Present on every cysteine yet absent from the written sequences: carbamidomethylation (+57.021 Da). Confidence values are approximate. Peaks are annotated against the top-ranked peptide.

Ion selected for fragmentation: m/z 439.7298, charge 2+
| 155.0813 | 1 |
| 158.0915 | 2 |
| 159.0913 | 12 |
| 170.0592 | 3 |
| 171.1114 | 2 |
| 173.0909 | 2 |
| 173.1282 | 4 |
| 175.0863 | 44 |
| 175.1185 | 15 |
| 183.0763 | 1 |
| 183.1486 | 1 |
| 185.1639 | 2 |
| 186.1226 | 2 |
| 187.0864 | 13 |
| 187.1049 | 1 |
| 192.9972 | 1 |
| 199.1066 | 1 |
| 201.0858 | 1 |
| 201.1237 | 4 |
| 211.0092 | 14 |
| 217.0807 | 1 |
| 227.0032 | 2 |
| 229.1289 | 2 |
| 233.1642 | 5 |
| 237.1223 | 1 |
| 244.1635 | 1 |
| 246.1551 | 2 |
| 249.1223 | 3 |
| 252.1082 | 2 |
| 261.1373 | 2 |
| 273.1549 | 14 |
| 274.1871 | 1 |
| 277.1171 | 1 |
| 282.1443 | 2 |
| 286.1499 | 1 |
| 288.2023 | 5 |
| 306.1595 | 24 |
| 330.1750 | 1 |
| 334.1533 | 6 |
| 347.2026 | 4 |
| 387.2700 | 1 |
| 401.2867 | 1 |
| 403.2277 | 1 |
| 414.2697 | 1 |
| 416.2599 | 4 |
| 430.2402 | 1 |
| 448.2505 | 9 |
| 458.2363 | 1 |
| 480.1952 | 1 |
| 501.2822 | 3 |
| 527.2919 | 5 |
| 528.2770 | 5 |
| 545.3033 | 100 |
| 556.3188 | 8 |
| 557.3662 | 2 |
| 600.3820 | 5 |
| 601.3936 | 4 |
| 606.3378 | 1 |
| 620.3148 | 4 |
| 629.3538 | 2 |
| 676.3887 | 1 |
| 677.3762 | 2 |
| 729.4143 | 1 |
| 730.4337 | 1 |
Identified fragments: [(175.12, "y1"), (246.16, "y2"), (347.20, "y3"), (448.25, "y4"), (545.30, "y5"), (273.15, "y5++"), (334.15, "b2"), (158.09, "y1-NH3"), (229.13, "y2-NH3"), (330.18, "y3-NH3"), (430.24, "y4-H2O"), (527.29, "y5-H2O"), (528.28, "y5-NH3"), (306.16, "a2"), (155.08, "internal TA-H2O"), (171.11, "internal PT-CO"), (173.09, "internal TA"), (199.11, "internal PT"), (159.09, "immonium W")]
Best match: FWPTTAR (0.99)
Precursor error: +0.5 ppm
Matched intensity: 56%
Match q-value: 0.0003
Measured neutral mass: 877.445 Da
Order not fixed by the main ion series: F1-W2

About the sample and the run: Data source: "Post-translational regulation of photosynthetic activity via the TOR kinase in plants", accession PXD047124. Sample organism: Nicotiana benthamiana. Agroinfiltrated leaves; biotin-labelled proteins enriched on streptavidin beads, or GFP-fusions immunoprecipitated with anti-GFP nanobody beads; on-bead or S-trap trypsin digestion; C18 nanoLC, Q Exactive Plus positive mode, top-10 DDA. The sample: material: leaf; treatment: biotin labelling; time: 2 h; extract: streptavidin enrichment of biotinylated proteins. Enzyme: trypsin. Fragmented using HCD.